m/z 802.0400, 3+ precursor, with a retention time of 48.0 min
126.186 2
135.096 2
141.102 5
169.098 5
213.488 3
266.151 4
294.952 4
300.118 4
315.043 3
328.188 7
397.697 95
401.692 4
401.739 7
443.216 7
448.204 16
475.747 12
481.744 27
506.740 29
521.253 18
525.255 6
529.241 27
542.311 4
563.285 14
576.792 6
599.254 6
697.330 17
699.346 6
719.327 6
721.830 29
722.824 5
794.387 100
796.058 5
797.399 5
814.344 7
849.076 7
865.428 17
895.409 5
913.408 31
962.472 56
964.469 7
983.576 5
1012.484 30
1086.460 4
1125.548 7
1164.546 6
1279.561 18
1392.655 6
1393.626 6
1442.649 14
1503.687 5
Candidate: M[Oxidation]PPGAEAGSVVLDDSPAPPAPFEH - 0.99
Modifications: oxidation on M1 | Chemical formula: C106H158N26O36S | Error: -3.0 ppm | Bonds covered: 12 of 23 | Protein match: Myosin light chain kinase 3 (MYLK3, Q32MK0) | Residues: 476-499 | Species: Homo sapiens | Neutral mass: 2403.098 Da | Residues the ladder does not order: M1-E6, A7-S9, P19-A20, P21-H24
Annotation: 529.241 = y(4), 697.330 = y(6), 794.387 = y(7), 397.697 = y(7)++, 865.428 = y(8), 962.472 = y(9), 481.744 = y(9)++, 525.255 = y(10)++, 1164.546 = y(11), 1279.561 = y(12), 1392.655 = y(13), 599.254 = b(6), 814.344 = b(9), 913.408 = b(10), 1012.484 = b(11), 1125.548 = b(12), 1442.649 = b(15), 895.409 = b(10)-H2O, 141.102 = internal-PA-CO, 169.098 = internal-PA, 266.151 = internal-PAP, 300.118 = internal-DSP, 328.188 = internal-VLD, 443.216 = internal-VLDD

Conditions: Source species: Homo sapiens. Precursor fragmentation: HCD.